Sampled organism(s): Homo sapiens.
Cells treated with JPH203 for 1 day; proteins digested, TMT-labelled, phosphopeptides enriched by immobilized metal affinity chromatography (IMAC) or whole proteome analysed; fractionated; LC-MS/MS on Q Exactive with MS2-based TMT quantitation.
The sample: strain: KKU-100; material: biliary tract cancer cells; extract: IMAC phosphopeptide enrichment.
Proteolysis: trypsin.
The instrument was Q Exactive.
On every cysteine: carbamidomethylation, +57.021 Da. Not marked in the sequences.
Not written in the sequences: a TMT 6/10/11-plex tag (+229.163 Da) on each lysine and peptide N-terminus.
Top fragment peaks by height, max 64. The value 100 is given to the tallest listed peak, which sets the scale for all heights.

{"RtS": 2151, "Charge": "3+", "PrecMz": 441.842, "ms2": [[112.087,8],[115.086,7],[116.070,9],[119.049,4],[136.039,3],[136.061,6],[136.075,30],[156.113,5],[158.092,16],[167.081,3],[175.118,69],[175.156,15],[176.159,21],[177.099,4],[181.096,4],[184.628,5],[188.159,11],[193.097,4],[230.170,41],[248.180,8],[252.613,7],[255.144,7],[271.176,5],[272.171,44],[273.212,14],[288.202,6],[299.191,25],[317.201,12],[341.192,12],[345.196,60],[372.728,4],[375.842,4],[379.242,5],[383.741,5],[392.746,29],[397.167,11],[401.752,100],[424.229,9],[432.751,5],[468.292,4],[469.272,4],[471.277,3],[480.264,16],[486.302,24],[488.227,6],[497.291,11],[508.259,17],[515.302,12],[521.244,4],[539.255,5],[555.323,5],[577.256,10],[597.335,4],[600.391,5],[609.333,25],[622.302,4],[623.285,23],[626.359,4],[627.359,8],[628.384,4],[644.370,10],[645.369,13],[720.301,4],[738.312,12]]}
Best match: DYDDM[Oxidation]S[Phospho]PR
Certainty: firm
PTMs: oxidation on M5 and phosphorylation on S6
Molecular formula: C48[13C]4H80N12[15N]O23PS
Matched intensity: 43%
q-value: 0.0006
Order not shown by the fragments: M5-S6
Peak identities:
* 112.087 = immonium R-NH3
* 136.075 = immonium Y
* 158.092 = y1-NH3
* 175.118 = y1
* 230.170 = intact tag
* 255.144 = y2-NH3
* 272.171 = y2
* 317.201 = a1
* 341.192 = y3-H3PO4
* 345.196 = b1
* 480.264 = a2
* 488.227 = y4-H3PO4
* 508.259 = b2
* 623.285 = b3
* 720.301 = b4-H2O
* 738.312 = b4